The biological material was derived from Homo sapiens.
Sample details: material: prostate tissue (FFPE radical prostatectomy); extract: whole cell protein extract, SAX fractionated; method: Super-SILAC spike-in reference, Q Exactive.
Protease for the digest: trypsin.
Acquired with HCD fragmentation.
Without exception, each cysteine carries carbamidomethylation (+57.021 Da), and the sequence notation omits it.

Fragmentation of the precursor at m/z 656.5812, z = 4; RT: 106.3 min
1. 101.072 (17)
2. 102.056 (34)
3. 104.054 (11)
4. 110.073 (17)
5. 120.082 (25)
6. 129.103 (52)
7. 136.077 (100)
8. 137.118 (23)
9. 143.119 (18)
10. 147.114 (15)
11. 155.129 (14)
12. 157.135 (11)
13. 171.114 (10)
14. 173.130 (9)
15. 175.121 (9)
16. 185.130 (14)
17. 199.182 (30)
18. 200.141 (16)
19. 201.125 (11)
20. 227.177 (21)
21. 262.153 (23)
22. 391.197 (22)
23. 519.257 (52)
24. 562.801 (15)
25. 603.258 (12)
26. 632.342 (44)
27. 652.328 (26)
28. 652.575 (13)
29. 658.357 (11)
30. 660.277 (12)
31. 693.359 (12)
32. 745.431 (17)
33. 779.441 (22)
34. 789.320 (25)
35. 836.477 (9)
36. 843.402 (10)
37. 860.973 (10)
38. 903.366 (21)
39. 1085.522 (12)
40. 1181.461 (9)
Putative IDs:
1) MRAEDGENYDIKKQAEILQESR - 0.99
Chemical formula: C109H179N33O40S
Theoretical neutral mass: 2622.2708 Da
Peak annotations: 101.072 -> imm(Q), 102.056 -> imm(E), 104.054 -> imm(M), 136.077 -> imm(Y), 175.121 -> y1, 199.182 -> internal-IL-CO, 227.177 -> internal-IL, 262.153 -> y2, 391.197 -> y3, 519.257 -> y4, 603.258 -> b5, 632.342 -> y5, 652.328 -> prec-NH3++++, 652.575 -> prec-NH3++++ 13C, 660.277 -> b6, 745.431 -> y6, 779.441 -> y13++, 789.320 -> b7, 860.973 -> y14++, 903.366 -> b8, 1181.461 -> b10